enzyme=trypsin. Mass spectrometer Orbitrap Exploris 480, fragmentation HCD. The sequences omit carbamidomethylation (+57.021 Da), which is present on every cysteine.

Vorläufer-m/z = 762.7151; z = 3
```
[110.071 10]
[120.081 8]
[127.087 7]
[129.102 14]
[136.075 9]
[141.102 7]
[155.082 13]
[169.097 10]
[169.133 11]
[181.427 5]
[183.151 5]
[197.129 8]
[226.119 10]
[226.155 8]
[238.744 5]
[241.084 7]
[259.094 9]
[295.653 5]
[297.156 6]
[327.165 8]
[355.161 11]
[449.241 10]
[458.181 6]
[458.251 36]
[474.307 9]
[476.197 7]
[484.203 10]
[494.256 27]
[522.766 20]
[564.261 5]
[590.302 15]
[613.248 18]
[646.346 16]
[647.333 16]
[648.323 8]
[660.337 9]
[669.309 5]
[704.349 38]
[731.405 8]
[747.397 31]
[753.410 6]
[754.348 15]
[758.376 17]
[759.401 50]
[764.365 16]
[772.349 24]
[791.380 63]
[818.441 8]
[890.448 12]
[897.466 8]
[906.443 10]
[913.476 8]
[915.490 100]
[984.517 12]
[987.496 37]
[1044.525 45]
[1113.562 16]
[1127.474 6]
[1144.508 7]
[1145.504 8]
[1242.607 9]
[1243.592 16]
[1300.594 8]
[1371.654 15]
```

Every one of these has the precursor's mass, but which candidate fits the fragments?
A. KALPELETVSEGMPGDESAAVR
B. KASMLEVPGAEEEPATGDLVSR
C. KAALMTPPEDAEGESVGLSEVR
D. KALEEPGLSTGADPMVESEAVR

B

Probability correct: 0.99
Ion assignments: internal-PG-CO (127.087), internal-PA-CO (141.102), internal-PG (155.082), internal-PA (169.097), internal-VP-CO (169.133), internal-VP (197.129), internal-PGA (226.119), internal-EE (259.094), internal-PATG (327.165), internal-PGAE (355.161), y9-H2O++ (449.241), y9++ (458.251), y4+ (474.307), internal-PGAEE (484.203), y10++ (522.766), internal-PGAEEE (613.248), y6+ (646.346), b6+ (660.337), a7+ (731.405), y7+ (747.397), b7+ (759.401), y15++ (764.365), y8+ (818.441), y9-H2O+ (897.466), b9+ (913.476), y9+ (915.490), b10+ (984.517), y10+ (1044.525), b11+ (1113.562), b12+ (1242.607), b13+ (1371.654)